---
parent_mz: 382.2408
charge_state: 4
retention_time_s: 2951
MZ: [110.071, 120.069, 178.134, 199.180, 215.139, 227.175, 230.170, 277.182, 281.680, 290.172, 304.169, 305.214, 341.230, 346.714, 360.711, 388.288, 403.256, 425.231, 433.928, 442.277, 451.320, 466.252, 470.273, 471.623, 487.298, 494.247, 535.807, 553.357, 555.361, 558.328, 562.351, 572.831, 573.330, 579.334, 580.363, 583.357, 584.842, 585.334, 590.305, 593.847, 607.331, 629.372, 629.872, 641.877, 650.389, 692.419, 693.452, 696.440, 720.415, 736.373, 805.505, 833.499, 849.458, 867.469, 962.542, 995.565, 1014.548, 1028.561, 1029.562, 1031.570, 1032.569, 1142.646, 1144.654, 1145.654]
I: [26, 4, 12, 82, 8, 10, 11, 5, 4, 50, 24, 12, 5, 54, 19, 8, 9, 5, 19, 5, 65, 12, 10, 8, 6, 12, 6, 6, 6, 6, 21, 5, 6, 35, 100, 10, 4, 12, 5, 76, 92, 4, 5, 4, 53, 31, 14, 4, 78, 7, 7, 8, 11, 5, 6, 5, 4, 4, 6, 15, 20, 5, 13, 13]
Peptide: LIIAREHIEK[TMTpro] [near certain]
Elemental formula: C63[13C]7H121N17[15N]2O18
Calculated monoisotopic mass: 1524.9313 Da
Error: +1.9 ppm
Cleavages seen: 8 of 9
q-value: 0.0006
Taxon: Mus musculus
Measured neutral mass: 1524.934 Da
Residues the ladder does not order: R5-E6
Fragment matches: 110.07 = immonium H, 199.18 = a2, 227.18 = b2, 281.68 = y2-H2O^2, 305.21 = cleaved tag, 341.23 = int IAR, 433.93 = y8^3, 451.32 = y1, 470.27 = int IARE, 471.62 = y9^3, 494.25 = int AREH, 558.33 = y6^2, 562.35 = y2-H2O, 580.36 = y2, 584.84 = y7-H2O^2, 585.33 = y7-NH3^2, 593.85 = y7^2, 641.88 = y8-NH3^2, 650.39 = y8^2, 693.45 = y3, 696.44 = b6, 805.51 = a7, 833.50 = b7

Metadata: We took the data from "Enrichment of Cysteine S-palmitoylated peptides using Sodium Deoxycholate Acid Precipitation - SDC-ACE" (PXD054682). The study's record names Acyrthosiphon pisum and Mus musculus. Experimental condition: material: tissue membrane protein fraction (pooled TMT mix of six tissues); tmt channels: kidney, heart, brain, liver, brown adipose tissue, white adipose tissue (2 replicates each), tissue mixture; extract: SDC-ACE enriched de-palmitoylated peptides; method: TMTpro labelling, high pH RP fractionation, Orbitrap Exploris 480, HCD; fraction: high pH fraction 04. Proteolysis was carried out with trypsin. MS2 fragmentation method: HCD.